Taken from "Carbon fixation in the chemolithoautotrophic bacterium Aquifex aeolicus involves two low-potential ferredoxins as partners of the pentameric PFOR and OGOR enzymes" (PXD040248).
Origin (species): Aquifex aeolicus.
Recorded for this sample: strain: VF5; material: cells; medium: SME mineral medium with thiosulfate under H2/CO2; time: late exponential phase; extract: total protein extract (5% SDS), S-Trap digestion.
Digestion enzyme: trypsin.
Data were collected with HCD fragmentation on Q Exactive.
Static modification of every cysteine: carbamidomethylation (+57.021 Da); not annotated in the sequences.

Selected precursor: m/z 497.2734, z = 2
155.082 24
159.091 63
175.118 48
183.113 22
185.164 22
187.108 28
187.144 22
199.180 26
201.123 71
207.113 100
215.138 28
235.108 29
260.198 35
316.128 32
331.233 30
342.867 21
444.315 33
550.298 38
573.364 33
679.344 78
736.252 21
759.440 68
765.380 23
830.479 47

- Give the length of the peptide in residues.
  Residues: 8.

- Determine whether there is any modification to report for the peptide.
  Modifications to report: none.

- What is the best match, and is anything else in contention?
  YAWEIALK
Assignment confidence: 0.99
Next best: nothing close

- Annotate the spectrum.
  a2 (207.113), y6 (759.440), immonium W (159.091), y7 (830.479), y2 (260.198), y4 (444.315), y5 (573.364), int. WE (316.128), y3 (331.233), b2 (235.108)

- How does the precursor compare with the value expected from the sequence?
  -0.9 ppm, based on a calculated m/z of 497.2738.

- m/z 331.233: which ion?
  The signal at m/z 331.233 is annotated y3: the last 3 residues (ALK), charge 1+.

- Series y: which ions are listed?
  y2, y3, y4, y5, y6 and y7.